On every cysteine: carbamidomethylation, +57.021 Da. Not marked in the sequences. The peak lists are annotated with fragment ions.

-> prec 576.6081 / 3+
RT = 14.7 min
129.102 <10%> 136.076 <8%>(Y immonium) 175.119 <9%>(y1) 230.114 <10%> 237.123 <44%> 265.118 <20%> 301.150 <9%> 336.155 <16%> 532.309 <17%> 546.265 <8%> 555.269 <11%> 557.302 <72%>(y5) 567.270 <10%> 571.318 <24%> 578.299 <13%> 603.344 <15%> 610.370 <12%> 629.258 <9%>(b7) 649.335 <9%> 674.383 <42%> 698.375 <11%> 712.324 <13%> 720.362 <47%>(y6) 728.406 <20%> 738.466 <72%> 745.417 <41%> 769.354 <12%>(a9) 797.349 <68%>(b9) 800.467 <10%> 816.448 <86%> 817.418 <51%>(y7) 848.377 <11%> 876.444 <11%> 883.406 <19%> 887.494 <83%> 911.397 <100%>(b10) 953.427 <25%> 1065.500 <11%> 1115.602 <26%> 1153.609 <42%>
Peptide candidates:
1. DGGGDRAPANPYGEVPR (prob. 90%)
Chemical formula: C72H110N24O26; Calculated monoisotopic mass: 1726.8023 Da; Mass error: +0.1 ppm; Organism: Chlamydomonas reinhardtii; Measured neutral mass: 1726.802 Da; Stretches of unproven order: D1-A7, P8-A9, G13-P16

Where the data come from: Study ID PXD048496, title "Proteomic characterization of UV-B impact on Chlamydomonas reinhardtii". Organism: Chlamydomonas reinhardtii. Digestion was done with trypsin. Instrument = Q Exactive HF.